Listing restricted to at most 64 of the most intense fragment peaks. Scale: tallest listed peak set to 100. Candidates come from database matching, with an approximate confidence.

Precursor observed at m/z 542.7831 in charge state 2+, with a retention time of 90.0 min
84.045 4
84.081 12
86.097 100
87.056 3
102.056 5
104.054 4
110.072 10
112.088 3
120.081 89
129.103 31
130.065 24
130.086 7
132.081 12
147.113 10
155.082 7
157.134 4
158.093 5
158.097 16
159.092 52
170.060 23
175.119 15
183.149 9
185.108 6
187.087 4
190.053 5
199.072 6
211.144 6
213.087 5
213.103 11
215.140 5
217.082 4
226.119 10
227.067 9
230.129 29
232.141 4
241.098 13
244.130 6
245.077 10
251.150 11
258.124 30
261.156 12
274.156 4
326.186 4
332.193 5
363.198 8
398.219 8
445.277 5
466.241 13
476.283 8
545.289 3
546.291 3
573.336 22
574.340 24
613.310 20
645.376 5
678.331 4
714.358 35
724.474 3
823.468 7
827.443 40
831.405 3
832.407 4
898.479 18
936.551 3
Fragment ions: imm L/I = 86.097 | imm R-NH3 = 112.088 | imm F = 120.081 | y1-NH3+ = 158.093 | imm W = 159.092 | y1+ = 175.119 | int(LT) = 215.140 | a2+ = 230.129 | y2+ = 232.141 | b2+ = 258.124 | y4+ = 466.241 | y5+ = 613.310 | y6+ = 714.358 | y7+ = 827.443 | y8+ = 898.479
Peptide candidates:
#1 WALTFSFGR - near certain, 99%
Intensity explained: 52%
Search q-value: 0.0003
Measured neutral mass: 1083.552 Da
Cleavage: one end was not made by the enzyme

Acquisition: Protein cleavage by trypsin. The peptides were measured on Q Exactive.